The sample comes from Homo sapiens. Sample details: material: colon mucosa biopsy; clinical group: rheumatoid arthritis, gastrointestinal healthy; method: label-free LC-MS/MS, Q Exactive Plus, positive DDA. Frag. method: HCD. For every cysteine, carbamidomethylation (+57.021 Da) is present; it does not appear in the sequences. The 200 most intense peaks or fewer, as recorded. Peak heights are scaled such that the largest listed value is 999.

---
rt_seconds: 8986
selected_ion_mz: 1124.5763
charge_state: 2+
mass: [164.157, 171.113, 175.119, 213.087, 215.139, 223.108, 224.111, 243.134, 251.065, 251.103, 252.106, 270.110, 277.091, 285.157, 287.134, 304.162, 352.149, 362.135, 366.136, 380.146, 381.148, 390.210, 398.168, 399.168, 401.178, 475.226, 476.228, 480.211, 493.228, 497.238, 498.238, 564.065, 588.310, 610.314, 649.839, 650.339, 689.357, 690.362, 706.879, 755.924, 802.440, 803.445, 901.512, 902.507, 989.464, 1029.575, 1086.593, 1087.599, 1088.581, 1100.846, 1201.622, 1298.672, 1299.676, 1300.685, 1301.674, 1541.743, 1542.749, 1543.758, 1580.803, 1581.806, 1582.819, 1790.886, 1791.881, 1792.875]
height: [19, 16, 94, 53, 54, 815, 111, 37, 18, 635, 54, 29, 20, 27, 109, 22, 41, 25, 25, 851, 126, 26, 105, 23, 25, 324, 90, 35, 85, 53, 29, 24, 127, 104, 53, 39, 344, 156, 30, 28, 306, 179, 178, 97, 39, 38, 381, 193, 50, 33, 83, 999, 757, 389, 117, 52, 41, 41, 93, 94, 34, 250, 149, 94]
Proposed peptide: SLEKSYELPDGQVITIGNER - 99%
Mods: none; Explained intensity: 90%; Backbone bonds with an ion: 12 of 19; Observed mass: 2247.138 Da; Stretches of unproven order: S1-K4, S5-L8, G17-N18
Identified fragments:
  175.119 y1+
  304.162 y2+
  475.226 y4+
  588.310 y5+
  689.357 y6+
  802.440 y7+
  901.512 y8+
  1029.575 y9+
  1086.593 y10+
  1201.622 y11+
  1298.672 y12+
  649.839 y12++
  1790.886 y16+
  287.134 y2-NH3+
  401.178 y3-NH3+
  171.113 int(IG)
  213.087 int(PD)
  215.139 int(IT)
  223.108 int(SY-CO)
  243.134 int(LE)
  251.103 int(SY)
  270.110 int(PDG)
  285.157 int(GQV)
  362.135 int(SYE-H2O)
  380.146 int(SYE)
  398.168 int(PDGQ)
  493.228 int(SYEL)
  497.238 int(PDGQV)
  224.111 int(SY-CO) 13C
  252.106 int(SY) 13C
  381.148 int(SYE) 13C
  399.168 int(PDGQ) 13C
  476.228 y4+ 13C
  498.238 int(PDGQV) 13C
  650.339 y12++ 13C
  690.362 y6+ 13C
  803.445 y7+ 13C
  902.507 y8+ 13C
  1087.599 y10+ 13C
  1299.676 y12+ 13C
  1300.685 y12+ 13C2
  1791.881 y16+ 13C
  1792.875 y16+ 13C2